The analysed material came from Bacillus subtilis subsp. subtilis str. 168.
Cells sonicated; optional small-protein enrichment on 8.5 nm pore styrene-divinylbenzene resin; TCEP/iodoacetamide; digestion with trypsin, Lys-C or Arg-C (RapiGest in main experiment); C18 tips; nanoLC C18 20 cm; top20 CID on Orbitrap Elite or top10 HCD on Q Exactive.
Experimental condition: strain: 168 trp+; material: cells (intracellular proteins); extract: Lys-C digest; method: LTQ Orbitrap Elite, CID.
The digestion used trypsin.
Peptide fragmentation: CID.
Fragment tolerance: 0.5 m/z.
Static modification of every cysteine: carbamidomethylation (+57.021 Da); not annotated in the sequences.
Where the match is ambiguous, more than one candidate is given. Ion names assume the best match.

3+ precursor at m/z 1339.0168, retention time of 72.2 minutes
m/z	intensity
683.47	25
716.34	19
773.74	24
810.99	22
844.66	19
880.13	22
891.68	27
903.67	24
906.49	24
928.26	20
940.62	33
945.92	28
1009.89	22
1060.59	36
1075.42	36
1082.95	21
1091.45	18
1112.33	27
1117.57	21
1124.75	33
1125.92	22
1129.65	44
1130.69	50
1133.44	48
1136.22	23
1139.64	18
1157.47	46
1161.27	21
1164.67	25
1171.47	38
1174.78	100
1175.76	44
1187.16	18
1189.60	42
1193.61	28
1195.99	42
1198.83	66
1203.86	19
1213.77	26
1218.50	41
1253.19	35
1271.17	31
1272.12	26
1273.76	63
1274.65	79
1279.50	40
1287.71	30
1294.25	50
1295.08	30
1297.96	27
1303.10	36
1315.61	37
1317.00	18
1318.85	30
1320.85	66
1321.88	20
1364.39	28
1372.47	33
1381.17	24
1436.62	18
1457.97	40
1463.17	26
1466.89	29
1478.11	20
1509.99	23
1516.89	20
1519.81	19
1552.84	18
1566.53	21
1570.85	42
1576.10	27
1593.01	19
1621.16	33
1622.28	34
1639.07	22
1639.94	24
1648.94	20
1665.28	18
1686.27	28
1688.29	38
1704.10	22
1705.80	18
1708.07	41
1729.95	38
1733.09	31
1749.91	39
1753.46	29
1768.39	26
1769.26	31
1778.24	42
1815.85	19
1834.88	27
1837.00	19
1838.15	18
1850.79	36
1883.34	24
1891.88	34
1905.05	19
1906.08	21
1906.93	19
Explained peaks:
y7: 773.74
y8 +A: 844.66
y10 +TD: 1060.59
y11 +N: 1174.78
y12 +V: 1273.76
y14 +IA: 1457.97
y15 +Y: 1621.16
y15^2: 810.99
y16 +E: 1749.91
y23^2: 1253.19
b23^2: 1133.44
b25^2 +EY: 1279.50
b33^2: 1686.27
b35^2 +AL: 1778.24
b36^2 +N: 1834.88
b37^2 +L: 1891.88
a9: 683.47
y11 iso1: 1175.76
y15 iso1: 1622.28
Peptide candidates:
- VIGVGGGGNNAVNR(cit)MIENEVQGVEYIAVNTDAQALNLSK	very low
- VIGVGGGGN(deam)NAVNRMIENEVQGVEYIAVNTDAQALNLSK	very low
- VIGVGGGGNN(deam)AVNRMIENEVQGVEYIAVNTDAQALNLSK	very low
- VIGVGGGGNNAVN(deam)RMIENEVQGVEYIAVNTDAQALNLSK	very low